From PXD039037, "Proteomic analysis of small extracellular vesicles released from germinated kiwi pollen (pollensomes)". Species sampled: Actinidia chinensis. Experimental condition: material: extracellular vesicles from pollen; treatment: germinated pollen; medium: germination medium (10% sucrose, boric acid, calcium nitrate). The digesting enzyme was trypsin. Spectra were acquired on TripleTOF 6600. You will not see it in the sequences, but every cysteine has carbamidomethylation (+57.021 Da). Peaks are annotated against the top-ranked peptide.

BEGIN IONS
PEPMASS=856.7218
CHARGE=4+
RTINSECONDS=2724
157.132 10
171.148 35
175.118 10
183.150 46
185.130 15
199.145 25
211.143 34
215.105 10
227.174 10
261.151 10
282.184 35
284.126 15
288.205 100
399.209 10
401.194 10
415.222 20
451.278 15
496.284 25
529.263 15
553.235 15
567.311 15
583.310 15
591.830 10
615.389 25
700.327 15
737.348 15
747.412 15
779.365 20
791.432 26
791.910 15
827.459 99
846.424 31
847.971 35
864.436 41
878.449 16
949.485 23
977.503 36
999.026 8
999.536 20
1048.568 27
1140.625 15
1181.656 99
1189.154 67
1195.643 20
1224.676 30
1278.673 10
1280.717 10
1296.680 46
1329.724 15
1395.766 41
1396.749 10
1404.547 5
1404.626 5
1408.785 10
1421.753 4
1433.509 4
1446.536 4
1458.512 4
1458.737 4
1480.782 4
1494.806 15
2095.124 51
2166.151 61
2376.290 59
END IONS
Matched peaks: 175.12 [y(1)]; 288.21 [y(2)]; 615.39 [y(5)]; 827.46 [y(7)]; 1181.66 [y(10)]; 1296.68 [y(11)]; 1395.77 [y(12)]; 1494.81 [y(13)]; 791.43 [y(14)^2]; 847.97 [y(15)^2]; 2095.12 [y(19)]; 2166.15 [y(20)]; 2376.29 [y(22)]; 1280.72 [y(24)^2]; 199.15 [b(2)]; 864.44 [b(8)]; 1048.57 [b(10)]; 1329.72 [b(13)]; 1278.67 [y(11)-H2O]; 846.42 [b(8)-H2O]; 1396.75 [b(27)-NH3^2]; 171.15 [a(2)]; 157.13 [int(LA-CO)]; 183.15 [int(PI-CO)]; 185.13 [int(LA)]; 211.14 [int(PI)]; 227.17 [int(LL)]; 282.18 [int(LAP)]; 415.22 [int(DSVL)]; 583.31 [int(PIAVDS)]
Likeliest peptide: VVSQYSSLLAPIAVDSVLSVVDPEKPDLVDLR (prob. 90%)
Modified residues: none; Molecular formula: C154H255N37O50; Precursor error: +0.9 ppm; Source protein: T-complex protein 1 subunit delta (CEY00_Acc18558, A0A2R6QHU7); Protein's organism: Actinidia chinensis